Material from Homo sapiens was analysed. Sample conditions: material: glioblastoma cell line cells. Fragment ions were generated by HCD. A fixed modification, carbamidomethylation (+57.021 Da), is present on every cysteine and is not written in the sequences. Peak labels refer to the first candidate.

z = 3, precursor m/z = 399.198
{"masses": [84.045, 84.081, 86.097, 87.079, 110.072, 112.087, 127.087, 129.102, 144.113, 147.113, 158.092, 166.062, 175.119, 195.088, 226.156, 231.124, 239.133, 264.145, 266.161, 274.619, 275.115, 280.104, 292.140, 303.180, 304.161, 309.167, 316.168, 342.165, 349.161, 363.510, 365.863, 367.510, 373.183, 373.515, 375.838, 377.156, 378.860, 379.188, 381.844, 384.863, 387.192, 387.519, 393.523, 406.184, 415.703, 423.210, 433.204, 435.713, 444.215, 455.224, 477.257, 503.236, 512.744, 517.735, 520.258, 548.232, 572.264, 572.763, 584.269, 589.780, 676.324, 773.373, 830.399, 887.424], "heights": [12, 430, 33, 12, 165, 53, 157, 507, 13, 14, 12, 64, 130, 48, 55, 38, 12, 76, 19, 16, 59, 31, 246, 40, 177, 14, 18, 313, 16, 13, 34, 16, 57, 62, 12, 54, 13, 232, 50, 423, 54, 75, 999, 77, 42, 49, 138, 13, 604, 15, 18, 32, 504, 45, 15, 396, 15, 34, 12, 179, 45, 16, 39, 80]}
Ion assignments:
84.045 imm. E-H2O
84.081 imm. K-NH3
110.072 imm. H
112.087 imm. R-NH3
144.113 a1
158.092 y1-NH3
175.119 y1
195.088 internal HG
226.156 internal PK
274.619 y4^2+
292.140 b2-NH3
304.161 y2
309.167 b2
316.168 b6-NH3^2+
342.165 y9^3+
349.161 b3-NH3
387.192 y6^2+
393.523 parent-NH3^3+
406.184 b4-NH3
415.703 y7^2+
423.210 b4
433.204 y3
444.215 y8^2+
503.236 b5-NH3
512.744 y9^2+
520.258 b5
548.232 y4
676.324 y5
773.373 y6
830.399 y7
887.424 y8
Call: [Carbamyl]-KHGGPKDEER
Estimated confidence: 99%
Elemental formula: C48H78N18O18
Calculated monoisotopic mass: 1194.5741 Da
Explained intensity: 66%
Bonds covered: 9 of 9
Taxon: Homo sapiens